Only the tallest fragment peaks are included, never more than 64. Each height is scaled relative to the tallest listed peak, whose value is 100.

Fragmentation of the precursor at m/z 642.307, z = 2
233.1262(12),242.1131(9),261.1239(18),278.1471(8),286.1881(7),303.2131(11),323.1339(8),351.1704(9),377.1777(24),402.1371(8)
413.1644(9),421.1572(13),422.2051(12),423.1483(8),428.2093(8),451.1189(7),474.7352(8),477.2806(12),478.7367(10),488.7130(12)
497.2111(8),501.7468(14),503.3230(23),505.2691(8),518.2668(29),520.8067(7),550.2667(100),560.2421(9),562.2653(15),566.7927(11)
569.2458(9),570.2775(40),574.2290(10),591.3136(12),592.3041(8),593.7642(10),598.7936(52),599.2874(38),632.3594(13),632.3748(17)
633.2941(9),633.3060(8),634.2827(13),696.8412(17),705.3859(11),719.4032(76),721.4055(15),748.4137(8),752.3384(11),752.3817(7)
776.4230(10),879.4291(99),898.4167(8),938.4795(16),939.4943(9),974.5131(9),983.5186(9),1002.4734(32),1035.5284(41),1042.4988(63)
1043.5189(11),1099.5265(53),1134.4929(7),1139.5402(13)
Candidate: SGPYC(cam)SESIRK, probability 0.99
PTMs: carbamidomethylation on C5; Calculated monoisotopic mass: 1282.5976 Da; Matched intensity: 36%; Protein: Lysosomal Pro-X carboxypeptidase (Prcp, Q7TMR0); Position in protein: 227-237; Order taken from the database: S8-I9
Fragment annotation: 242.1131: b(3), 286.1881: y(2)-NH3, 303.2131: y(2), 503.3230: y(4), 560.2421: b(10)-H2O++, 569.2458: b(10)++, 570.2775: y(9)++, 598.7936: y(10)++, 632.3748: y(5), 633.3060: p-H2O++, 719.4032: y(6), 879.4291: y(7), 1042.4988: y(8), 1139.5402: y(9)

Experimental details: Species sampled: Mus musculus. Recorded for this sample: material: spleen macrophages; health: beta-thalassemia; genotype: Hbbth3/+ (heterozygous beta1/beta2 globin deletion). The proteins were cleaved with trypsin. The mass spectrometer used for acquisition was timsTOF Pro 2.